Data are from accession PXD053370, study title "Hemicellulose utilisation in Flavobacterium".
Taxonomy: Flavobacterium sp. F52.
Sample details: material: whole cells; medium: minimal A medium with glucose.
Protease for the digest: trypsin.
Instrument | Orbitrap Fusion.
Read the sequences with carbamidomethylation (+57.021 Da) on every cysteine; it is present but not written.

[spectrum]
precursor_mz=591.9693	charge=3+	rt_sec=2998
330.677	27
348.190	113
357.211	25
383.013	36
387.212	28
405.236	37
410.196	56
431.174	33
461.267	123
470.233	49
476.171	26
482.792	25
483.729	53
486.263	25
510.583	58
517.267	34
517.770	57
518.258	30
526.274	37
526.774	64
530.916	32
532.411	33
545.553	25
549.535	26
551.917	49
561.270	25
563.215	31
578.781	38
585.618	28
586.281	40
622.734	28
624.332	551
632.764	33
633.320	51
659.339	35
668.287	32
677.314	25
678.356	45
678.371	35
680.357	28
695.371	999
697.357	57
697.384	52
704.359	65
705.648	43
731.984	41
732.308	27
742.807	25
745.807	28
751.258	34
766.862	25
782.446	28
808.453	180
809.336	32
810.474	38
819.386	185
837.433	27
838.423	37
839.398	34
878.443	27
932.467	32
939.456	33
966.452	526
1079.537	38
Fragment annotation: 348.190: y3 +NSK, 461.267: y4 +L, 624.332: y5 +Y, 695.371: y6 +A, 808.453: y7 +I, 357.211: b3 +VKE, 633.320: b5 +FE, 704.359: b6 +A, 819.386: b7 +D, 410.196: b7²⁺, 966.452: b8 +F, 483.729: b8²⁺, 1079.537: b9 +I, 526.774: y9-H2O²⁺, 486.263: b4-H2O
Peptide call: VKEFEADFIAYLNSK (confidence 50%); VKEFEADFLAYLNSK (confidence 50%)
Leucine and isoleucine cannot be told apart here.